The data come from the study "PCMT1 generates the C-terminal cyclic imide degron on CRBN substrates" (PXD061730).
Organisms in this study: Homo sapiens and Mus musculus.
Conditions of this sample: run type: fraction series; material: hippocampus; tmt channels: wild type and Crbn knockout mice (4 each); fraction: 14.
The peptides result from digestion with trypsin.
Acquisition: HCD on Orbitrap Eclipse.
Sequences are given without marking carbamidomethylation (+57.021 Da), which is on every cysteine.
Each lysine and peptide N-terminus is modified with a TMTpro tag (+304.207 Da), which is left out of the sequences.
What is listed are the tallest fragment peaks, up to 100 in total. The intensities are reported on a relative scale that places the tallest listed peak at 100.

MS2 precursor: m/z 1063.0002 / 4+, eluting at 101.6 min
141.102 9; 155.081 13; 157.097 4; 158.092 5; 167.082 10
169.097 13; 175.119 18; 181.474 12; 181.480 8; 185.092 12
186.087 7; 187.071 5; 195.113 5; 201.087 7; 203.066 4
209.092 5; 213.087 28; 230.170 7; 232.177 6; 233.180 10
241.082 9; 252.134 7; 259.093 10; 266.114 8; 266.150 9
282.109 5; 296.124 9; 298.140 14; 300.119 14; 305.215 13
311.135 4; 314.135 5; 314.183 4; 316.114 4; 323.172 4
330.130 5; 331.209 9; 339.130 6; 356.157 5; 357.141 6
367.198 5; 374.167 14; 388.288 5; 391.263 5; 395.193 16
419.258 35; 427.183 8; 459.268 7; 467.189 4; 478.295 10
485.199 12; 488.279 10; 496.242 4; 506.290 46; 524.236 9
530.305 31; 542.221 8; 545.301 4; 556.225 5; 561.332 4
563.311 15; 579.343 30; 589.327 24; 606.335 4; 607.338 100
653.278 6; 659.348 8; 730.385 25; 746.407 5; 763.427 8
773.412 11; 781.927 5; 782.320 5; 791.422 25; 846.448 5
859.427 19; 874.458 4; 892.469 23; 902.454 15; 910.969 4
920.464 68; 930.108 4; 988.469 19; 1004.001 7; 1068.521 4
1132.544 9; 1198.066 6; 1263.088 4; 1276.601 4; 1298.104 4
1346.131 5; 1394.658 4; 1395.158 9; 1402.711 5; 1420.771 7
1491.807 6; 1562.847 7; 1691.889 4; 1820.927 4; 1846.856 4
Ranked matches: {"NSTPSEPDSGQGPPAEEEEGEEEAAKEEAEAQGVR": "very strong, 99%"}
Chemical formula: C162[13C]14H276N44[15N]4O73; Precursor error: +0.1 ppm; Cleavages seen: 24 of 34; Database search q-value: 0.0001; Source protein: Hepatoma-derived growth factor (Hdgf, P51859); Protein positions: 198-232
Peaks accounted for: b3 (607.338); b6 (920.464); b2 (506.290); b1 (419.258); y5 (530.305); a3 (579.343); internal PD (213.087); y7 (730.385); b5 (791.422); b3-18 (589.327); a6 (892.469); y9 (988.469); y8 (859.427); y1 (175.119); internal PPAE (395.193); b6-18 (902.454); internal PDS (300.119); internal PAE (298.140); cleaved tag (305.215); internal PA (169.097); internal GP (155.081); internal PS (185.092); internal PDSGQ (485.199); b5-18 (773.412); internal EE (259.093); a2 (478.295); b2-18 (488.279); internal PS-18 (167.082); b8 (1132.544); internal EE-18 (241.082); internal PSE-18 (296.124); internal PPAEE (524.236); internal PA-28 (141.102); y23^2 iso1 (1395.158); y3 (331.209); internal PPA (266.150); y6 (659.348); a5 (763.427); internal PDSGQG (542.221); internal PAEE (427.183); y16^2 (1004.001); internal GPP (252.134); internal GQ (186.087); y4 (459.268); y12 (1562.847); internal AE (201.087); y10 (1420.771); y11 (1491.807); internal PDSG (357.141); internal PPAEEE (653.278); y22^2 (1346.131); a1 (391.263); y12^2 (781.927); internal PSE (314.135); y13^2 (846.448); internal AEE (330.130); internal PP (195.113); internal PAEEE (556.225); internal EG (187.071); internal PDS-18 (282.109); y1-17 (158.092); y11^2 (746.407); internal GPPA (323.172); y3-17 (314.183); y23^3 (930.108); b10 (1276.601); y14^2 (910.969); y14 (1820.927); internal EEG (316.114); internal DS (203.066); y23^2 (1394.658); y13 (1691.889); internal GV (157.097); y17^2 (1068.521)